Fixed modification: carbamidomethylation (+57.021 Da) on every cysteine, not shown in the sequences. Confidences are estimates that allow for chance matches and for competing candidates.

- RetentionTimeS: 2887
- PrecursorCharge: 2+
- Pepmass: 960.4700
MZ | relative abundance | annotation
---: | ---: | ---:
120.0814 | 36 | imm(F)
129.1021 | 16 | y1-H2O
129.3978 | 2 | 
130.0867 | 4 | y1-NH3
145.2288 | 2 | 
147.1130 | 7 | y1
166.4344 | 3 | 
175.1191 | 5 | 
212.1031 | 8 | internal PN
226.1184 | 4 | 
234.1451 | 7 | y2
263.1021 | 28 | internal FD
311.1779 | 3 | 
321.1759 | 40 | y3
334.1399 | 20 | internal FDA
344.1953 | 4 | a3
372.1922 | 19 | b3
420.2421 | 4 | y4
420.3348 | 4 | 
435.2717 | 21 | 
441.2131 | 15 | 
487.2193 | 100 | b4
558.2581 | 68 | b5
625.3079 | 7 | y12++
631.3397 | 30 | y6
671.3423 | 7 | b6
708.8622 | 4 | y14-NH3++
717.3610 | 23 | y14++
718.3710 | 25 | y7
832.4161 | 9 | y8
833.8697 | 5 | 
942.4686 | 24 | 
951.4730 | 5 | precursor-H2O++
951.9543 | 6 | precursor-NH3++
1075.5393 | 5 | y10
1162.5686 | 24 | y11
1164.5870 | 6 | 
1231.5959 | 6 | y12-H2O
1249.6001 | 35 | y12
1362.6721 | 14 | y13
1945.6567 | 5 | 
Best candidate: [-17.0265]-QLFDALSSDKNSPNVSSK
Confidence in the match: confident
Modifications: cyclisation to pyroglutamate on the N-terminus
Monoisotopic mass: 1918.9272 Da
Mass error: -0.9 ppm
Share of listed intensity explained: 85%
Bond coverage: 13 of 17
Source protein: MTOR-associated protein MEAK7 (MEAK7, Q6P9B6)
Residues: 26-43
Measured neutral mass: 1918.925 Da
Residues whose order the peaks leave open: Q1-F3, D9-K10, P13-N14

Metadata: The sample was obtained from Homo sapiens. Fragmentation technique: HCD.